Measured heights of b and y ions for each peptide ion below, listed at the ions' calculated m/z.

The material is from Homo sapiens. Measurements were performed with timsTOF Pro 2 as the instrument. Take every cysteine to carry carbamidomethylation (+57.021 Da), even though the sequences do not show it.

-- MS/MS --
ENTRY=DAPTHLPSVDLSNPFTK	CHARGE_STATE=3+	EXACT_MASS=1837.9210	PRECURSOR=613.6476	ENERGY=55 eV
ProductMz    I(rel)     label
=============================
  248.160        34      y(2)
  284.124        23      b(3)
  318.161        44   b(6) 2+
  347.182        57   y(6) 2+
  395.229        36      y(3)
  492.282       100      y(4)
  517.251        17  b(10) 2+
  522.231        62      b(5)
  606.325        47      y(5)
  617.309        37  b(12) 2+
  635.315        57      b(6)
  674.331        23  b(13) 2+
  693.357        44      y(6)
  727.886        35  y(13) 2+
  732.367        20      b(7)
  778.409        27  y(14) 2+
  806.441        64      y(7)
  819.400        24      b(8)
  826.936        21  y(15) 2+
  918.468        27      b(9)
  921.468        61      y(8)
 1020.536        23      y(9)
 1033.495        13     b(10)
 1107.568         9     y(10)
 1204.621        25     y(11)
 1233.611        19     b(12)
 1317.705        17     y(12)
 1454.764        15     y(13)

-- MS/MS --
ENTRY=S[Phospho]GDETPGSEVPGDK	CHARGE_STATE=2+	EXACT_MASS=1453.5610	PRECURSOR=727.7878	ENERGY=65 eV
ProductMz    I(rel)     label
=============================
  225.027        11      b(2)
  262.140        16      y(2)
  319.161        26      y(3)
  340.054        11      b(3)
  416.214       100      y(4)
  469.097         9      b(4)
  515.282         9      y(5)
  570.144        13      b(5)
  644.325        10      y(6)
  731.357         2      y(7)
  788.378        12      y(8)
  811.251         9      b(8)
  885.431        29      y(9)
  986.479        14     y(10)
 1115.521         9     y(11)

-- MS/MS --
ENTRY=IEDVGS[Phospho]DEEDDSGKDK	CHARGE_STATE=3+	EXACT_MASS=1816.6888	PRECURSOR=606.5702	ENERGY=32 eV
ProductMz    I(rel)     label
=============================
  147.113       100      y(1)
  195.621        10   y(3) 2+
  224.132        18   y(4) 2+
  243.134        20      b(2)
  262.140        10      y(2)
  267.648         9   y(5) 2+
  358.161         8      b(3)
  390.235        13      y(3)
  447.256         9      y(4)
  534.288        20      y(5)
  649.315        15      y(6)
  764.342         7      y(7)
  893.385         8      y(8)
 1022.427         6      y(9)